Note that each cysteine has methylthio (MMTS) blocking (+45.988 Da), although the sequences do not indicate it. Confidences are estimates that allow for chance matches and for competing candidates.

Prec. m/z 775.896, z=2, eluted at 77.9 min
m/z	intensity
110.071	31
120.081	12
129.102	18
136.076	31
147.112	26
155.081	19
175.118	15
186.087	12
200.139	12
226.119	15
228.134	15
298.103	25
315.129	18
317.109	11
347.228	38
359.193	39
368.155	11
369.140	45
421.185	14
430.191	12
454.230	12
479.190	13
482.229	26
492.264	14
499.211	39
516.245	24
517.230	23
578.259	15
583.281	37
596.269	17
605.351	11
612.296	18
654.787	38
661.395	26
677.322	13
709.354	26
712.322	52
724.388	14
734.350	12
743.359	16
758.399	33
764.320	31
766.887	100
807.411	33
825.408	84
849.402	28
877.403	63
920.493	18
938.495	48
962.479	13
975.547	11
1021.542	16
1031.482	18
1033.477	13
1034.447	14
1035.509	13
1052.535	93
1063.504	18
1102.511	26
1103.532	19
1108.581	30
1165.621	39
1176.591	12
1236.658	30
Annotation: {"175.118": "y1", "482.229": "y4", "583.281": "y5", "712.322": "y6", "825.408": "y7", "938.495": "y8", "1052.535": "y9", "1165.621": "y10", "1236.658": "y11", "186.087": "b2", "315.129": "b3", "1035.509": "y9-NH3", "298.103": "b3-NH3", "368.155": "b4-H2O", "369.140": "b4-NH3", "596.269": "b6-NH3", "709.354": "b7-NH3", "766.887": "parent-H2O++", "200.139": "LN-CO internal", "228.134": "LN internal", "136.076": "imm. Y"}
ID: QGEALNLLETGYSR (firm, 99%)
Modifications: none | Formula: C66H107N19O24 | Calculated monoisotopic mass: 1549.7736 Da | Protein: Extracellular matrix protein 1 (Ecm1, Q62894) | Protein positions: 228-241 | Organism: Rattus norvegicus

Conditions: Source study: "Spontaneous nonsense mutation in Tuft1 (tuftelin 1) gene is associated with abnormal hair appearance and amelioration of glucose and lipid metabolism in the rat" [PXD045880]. Material from Rattus norvegicus was analysed. Sample details: strain: BXH6 recombinant inbred; material: liver; genotype: wild type. Digest: trypsin. Instrument: Orbitrap Exploris 480 (fragmentation by HCD).